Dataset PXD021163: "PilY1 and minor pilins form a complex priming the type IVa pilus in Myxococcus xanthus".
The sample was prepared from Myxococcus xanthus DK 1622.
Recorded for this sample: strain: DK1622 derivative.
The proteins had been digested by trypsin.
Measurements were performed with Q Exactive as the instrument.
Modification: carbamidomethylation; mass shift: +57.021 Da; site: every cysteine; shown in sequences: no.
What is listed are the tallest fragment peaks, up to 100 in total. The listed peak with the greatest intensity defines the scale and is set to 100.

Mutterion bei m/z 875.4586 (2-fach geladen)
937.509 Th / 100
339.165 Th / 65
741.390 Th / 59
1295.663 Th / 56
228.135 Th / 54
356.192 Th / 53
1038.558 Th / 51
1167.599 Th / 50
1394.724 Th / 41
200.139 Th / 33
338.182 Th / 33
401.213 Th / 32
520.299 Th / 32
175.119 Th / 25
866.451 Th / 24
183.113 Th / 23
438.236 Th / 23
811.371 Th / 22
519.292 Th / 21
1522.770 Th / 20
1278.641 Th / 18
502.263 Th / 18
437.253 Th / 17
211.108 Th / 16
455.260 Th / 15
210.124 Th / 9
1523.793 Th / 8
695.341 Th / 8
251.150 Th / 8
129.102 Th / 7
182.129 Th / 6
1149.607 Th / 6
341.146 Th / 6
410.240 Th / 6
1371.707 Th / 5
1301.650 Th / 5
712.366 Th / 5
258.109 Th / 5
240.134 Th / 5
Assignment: QVQVQETPVPAATPER - high, 99%
Modifications: none; Molecular formula: C75H124N22O26; Monoisotopic mass: 1748.9057 Da; Mass error: -1.8 ppm; Intensity explained: 84%; Cleavages seen: 10 of 15; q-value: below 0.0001; Protein match: Non-ribosomal peptide synthetase/polyketide synthase (MXAN_3779, Q1D5W2); Taxon: Myxococcus xanthus; Observed mass: 1748.903 Da; Residues whose order the peaks leave open: Q1-V2, P8-V9, P10-A12, P14-E15
Fragment assignments:
937.509 → y9+
339.165 → b3-NH3+
741.390 → y7+
1295.663 → y12+
228.135 → b2+
356.192 → b3+
1038.558 → y10+
1167.599 → y11+
1394.724 → y13+
200.139 → a2+
338.182 → b3-H2O+
401.213 → y3+
175.119 → y1+
866.451 → p-H2O++
438.236 → b4-NH3+
1522.770 → y14+
1278.641 → y12-NH3+
502.263 → y4+
437.253 → b4-H2O+
211.108 → b2-NH3+
455.260 → b4+
210.124 → b2-H2O+
695.341 → b6-NH3+
712.366 → b6+
258.109 → int(QE)
240.134 → int(PAA)